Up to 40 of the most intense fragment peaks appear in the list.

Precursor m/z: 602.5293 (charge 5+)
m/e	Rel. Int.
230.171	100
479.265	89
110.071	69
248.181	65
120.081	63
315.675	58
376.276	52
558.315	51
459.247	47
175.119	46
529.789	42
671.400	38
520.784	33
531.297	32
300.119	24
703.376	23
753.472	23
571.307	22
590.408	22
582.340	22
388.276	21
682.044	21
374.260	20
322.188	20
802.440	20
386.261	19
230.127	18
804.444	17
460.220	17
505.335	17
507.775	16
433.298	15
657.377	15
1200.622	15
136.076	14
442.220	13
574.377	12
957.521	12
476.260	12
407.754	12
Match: [TMT6plex]-REDIVDTM[Oxidation]VFK[TMT6plex]PSDVMLVHFR
How sure: near certain, 99%
Lower-ranked matches: n/a
Modified residues: a TMT 6/10/11-plex tag on the N-terminus, oxidation on M8 and a TMT 6/10/11-plex tag on K11
Calculated mass: 3007.6029 Da
Matched intensity: 65%
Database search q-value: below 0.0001
Species: Homo sapiens
Precursor neutral mass: 3007.610 Da
Residues the ladder does not order: R1-D3, I4-D6, M8-K11, P12-D14
Peak identities: 230.17 = intact tag, 479.27 = b6^2, 110.07 = imm. H, 120.08 = imm. F, 315.68 = b3^2, 558.32 = y4, 459.25 = y3, 175.12 = y1, 529.79 = b7^2, 671.40 = y5, 520.78 = b7-18^2, 300.12 = PSD internal, 703.38 = b14^3, 322.19 = y2, 802.44 = y6, 230.13 = y3^2, 505.34 = FK[TMT6plex] internal, 657.38 = K[TMT6plex]PSD internal, 1200.62 = y10, 442.22 = y3-17, 957.52 = b6

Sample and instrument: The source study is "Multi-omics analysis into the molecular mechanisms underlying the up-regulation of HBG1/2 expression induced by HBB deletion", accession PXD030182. Source organism: Homo sapiens. Conditions of this sample: strain: HUDEP2; material: cells; mixed conditions: wild type and HBB knockout. Protease: trypsin. Run on LTQ Orbitrap, fragmented with HCD.